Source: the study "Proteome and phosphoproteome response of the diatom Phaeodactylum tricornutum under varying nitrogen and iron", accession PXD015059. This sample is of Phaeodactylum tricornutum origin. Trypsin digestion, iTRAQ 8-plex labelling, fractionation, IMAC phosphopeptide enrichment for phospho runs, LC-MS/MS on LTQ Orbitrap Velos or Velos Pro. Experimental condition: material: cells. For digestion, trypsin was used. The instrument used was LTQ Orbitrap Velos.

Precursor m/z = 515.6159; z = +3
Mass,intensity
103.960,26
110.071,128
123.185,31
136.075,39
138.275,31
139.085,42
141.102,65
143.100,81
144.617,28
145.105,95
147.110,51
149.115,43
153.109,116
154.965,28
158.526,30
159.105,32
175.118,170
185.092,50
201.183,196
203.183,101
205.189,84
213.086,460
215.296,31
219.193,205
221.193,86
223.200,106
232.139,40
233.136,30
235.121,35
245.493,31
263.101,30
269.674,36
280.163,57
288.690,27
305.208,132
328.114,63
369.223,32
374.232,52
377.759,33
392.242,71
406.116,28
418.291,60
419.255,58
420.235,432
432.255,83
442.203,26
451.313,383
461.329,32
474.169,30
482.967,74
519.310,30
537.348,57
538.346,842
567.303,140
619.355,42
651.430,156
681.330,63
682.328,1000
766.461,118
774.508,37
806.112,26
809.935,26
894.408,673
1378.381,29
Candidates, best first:
#1 (+304.21)-DFDPDISK(+304.21) (0.99)
PTMs: an iTRAQ 8-plex tag on the N-terminus and an iTRAQ 8-plex tag on K8
Chemical formula: C55[13C]14H109N15[15N]2O22
Precursor mass error: -5.5 ppm
Cleavages seen: 7 of 7
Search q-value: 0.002
Source protein: Glutathione reductase (PTTT1_LOCUS31322, A0A8J9SQ58)
Position in protein: 215-222
Species: Phaeodactylum tricornutum
Observed mass: 1543.826 Da
Peak labels:
* 682.328 = b(3)
* 538.346 = y(2)
* 894.408 = b(5)
* 213.086 = int. DP
* 420.235 = b(1)
* 451.313 = y(1)
* 651.430 = y(3)
* 567.303 = b(2)
* 305.208 = intact tag
* 766.461 = y(4)
* 432.255 = y(5)^2+
* 392.242 = a(1)
* 185.092 = int. DP-28
* 269.674 = y(2)^2+
* 263.101 = int. FD